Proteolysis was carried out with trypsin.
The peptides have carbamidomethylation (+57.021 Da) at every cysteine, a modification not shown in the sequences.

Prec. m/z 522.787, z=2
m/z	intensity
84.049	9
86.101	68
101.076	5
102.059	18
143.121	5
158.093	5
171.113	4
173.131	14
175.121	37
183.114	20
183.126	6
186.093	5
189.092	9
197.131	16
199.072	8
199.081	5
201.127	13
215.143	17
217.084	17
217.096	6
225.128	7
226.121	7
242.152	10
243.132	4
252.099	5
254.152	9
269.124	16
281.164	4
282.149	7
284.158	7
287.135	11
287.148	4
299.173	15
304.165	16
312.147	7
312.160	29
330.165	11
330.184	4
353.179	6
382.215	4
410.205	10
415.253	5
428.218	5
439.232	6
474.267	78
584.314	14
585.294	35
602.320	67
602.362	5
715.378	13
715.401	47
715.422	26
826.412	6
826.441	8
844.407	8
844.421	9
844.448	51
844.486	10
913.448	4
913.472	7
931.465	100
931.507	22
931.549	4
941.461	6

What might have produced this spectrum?
LSEIQGIER
Est. probability: 0.99
Could also be: n/a

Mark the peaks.
175.12 is y1, 304.17 is y2, 474.27 is y4, 602.32 is y5, 715.40 is y6, 844.45 is y7, 201.13 is b2, 330.17 is b3, 158.09 is y1-NH3, 287.14 is y2-NH3, 584.31 is y5-H2O, 585.29 is y5-NH3, 826.44 is y7-H2O, 913.47 is y8-H2O, 183.11 is b2-H2O, 312.16 is b3-H2O, 173.13 is a2, 171.11 is int. GI, 243.13 is int. EI, 299.17 is int. IQG

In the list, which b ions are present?
b2 and b3.

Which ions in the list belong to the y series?
y1, y2, y4, y5, y6 and y7.

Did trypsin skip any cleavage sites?
There are none.

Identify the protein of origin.
tRNA-2-methylthio-N(6)-dimethylallyladenosine synthase (miaB, P56131, Helicobacter pylori), residues 217 to 225.